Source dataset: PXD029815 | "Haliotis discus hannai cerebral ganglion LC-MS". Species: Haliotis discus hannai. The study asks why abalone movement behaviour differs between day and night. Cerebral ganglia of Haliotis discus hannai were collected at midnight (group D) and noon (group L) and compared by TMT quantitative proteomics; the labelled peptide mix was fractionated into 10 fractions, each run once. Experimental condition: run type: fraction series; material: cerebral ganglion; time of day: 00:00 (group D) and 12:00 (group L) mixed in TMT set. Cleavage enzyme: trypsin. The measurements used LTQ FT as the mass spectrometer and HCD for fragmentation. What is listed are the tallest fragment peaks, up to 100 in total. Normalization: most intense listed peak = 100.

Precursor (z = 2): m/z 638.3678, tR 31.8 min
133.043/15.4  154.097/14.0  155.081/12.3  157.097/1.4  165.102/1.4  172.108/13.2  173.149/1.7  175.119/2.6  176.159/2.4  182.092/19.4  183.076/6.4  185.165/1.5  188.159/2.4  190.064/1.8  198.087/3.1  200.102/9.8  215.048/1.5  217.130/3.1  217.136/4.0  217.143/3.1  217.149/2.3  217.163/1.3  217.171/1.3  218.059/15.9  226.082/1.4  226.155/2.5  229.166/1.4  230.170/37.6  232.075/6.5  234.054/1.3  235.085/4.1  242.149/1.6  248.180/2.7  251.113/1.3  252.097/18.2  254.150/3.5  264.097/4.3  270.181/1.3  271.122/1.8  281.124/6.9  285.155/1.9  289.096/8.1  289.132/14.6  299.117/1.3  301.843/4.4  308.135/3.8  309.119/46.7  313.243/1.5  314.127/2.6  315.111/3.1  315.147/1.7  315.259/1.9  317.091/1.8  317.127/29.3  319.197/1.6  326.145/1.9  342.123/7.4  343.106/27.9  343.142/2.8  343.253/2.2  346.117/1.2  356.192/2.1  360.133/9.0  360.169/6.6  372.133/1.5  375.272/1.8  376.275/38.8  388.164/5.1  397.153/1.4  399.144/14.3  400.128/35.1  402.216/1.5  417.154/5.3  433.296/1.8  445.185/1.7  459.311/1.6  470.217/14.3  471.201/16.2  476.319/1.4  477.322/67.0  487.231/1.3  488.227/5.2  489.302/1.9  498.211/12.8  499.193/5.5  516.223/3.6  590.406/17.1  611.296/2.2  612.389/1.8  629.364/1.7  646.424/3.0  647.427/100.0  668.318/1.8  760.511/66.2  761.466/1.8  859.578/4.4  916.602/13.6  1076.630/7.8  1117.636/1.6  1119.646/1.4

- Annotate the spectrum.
    376.275 y1 +K(tmt)
  477.322 y2 +T
  590.406 y3 +I
  647.427 y4 +G
  760.511 y5 +I
  859.578 y6 +V
  916.602 y7 +G
  1076.630 y8 +C(cam)
  200.102 b2 +QA
  360.133 b3 +C(cam)
  417.154 b4 +G
  516.223 b5 +V
  459.311 y2-H2O
  182.092 b2-H2O
  183.076 b2-NH3
  342.123 b3-H2O
  343.106 b3-NH3
  399.144 b4-H2O
  400.128 b4-NH3
  498.211 b5-H2O
  499.193 b5-NH3
  611.296 b6-H2O
  668.318 b7-H2O
  172.108 a2
  488.227 a5
  629.364 parent-H2O++
  157.097 int(GV)
  190.064 int(C(cam)G-CO)
  218.059 int(C(cam)G)
  232.075 int(AC(cam))
  270.181 int(GVI)
  289.096 int(AC(cam)G)
  317.127 int(C(cam)GV)
  388.164 int(AC(cam)GV)
  133.043 C(cam) immonium
  230.170 intact tag

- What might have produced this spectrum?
  QAC(cam)GVIGITK(tmt)
Estimated probability: 0.99
Not ruled out: n/a

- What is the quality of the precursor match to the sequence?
  Error in ppm: -0.7 (calculated m/z 638.3683).

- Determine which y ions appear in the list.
  y1, y2, y3, y4, y5, y6, y7 and y8.

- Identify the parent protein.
  Superoxide dismutase [Cu-Zn] (A0A5K5D8D9), residues 145 to 154.

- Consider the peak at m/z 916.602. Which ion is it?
  The peak at m/z 916.602 comes from y7, that is, the last 7 residues (GVIGITK), charge 1+.